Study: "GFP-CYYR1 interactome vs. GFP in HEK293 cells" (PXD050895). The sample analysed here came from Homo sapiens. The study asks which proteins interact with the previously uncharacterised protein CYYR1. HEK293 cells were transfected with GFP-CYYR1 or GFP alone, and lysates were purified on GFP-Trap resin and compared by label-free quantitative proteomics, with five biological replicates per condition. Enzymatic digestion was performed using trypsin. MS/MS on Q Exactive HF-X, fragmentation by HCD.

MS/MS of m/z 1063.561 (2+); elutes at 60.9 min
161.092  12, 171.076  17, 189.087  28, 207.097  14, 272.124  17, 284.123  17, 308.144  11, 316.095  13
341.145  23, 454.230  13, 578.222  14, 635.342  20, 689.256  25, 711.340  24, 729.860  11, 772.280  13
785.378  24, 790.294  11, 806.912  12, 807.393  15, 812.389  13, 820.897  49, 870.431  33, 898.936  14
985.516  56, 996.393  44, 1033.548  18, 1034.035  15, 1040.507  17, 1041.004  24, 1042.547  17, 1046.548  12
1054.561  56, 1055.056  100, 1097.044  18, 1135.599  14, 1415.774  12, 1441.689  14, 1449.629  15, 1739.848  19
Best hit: GPVREGDVLTLLESEREAR
Match probability: 60%
Annotated peaks:
  272.124 internal GDV
  711.340 b7
  1054.561 precursor-H2O 2+
  1055.056 precursor-NH3 2+
  1415.774 y12
Probably mixed in: KYTELPHGAISEDQAVGPADIPCDSTGQTST (3+), giving y2 207.097, y3 308.144, b5 635.342, y10 996.393, b13 1441.689